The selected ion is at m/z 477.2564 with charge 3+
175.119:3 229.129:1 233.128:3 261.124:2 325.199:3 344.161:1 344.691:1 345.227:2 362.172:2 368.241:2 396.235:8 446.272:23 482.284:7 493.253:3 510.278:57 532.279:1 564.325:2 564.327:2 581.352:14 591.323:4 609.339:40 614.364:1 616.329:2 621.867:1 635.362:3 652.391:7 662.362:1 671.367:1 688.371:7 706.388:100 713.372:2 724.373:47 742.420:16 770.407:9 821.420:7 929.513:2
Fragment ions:
- 175.119: y1+ +R
- 345.227: y3+ +VA
- 446.272: y4+ +T
- 706.388: y6+ +PY
- 325.199: b3+ +RPA
- 396.235: b4+ +A
- 510.278: b5+ +N
- 724.373: b7+ +VD
- 821.420: b8+ +P
- 229.129: y2-NH3+
- 591.323: y5-H2O+
- 688.371: y6-H2O+
- 344.691: y6-H2O++
- 493.253: b5-NH3+
- 368.241: a4+
- 482.284: a5+
- 233.128: int PY-CO
- 261.124: int PY
- 344.161: int PYT-H2O
- 362.172: int PYT
- 532.279: int PYTVA
Putative IDs:
#1 RPAANVDPYTVAR | confident
Formula: C62H100N20O19
Monoisotopic mass: 1428.7474 Da
Mass error: +0.0 ppm
Share of listed intensity explained: 73%
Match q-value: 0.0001
Measured neutral mass: 1428.747 Da
Order not fixed by the main ion series: R1-A3, V6-D7, V11-A12

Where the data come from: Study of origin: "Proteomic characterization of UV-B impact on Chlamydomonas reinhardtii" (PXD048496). The analysed material came from Chlamydomonas reinhardtii. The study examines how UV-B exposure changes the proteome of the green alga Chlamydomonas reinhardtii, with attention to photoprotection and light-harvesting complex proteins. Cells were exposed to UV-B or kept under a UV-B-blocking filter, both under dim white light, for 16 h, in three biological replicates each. Conditions of this sample: material: cells, membrane-enriched pellet; treatment: UV-B; time: 16 h; medium: High Salt Medium. Enzyme used for proteolysis: trypsin. Mass spectrometer: Q Exactive HF.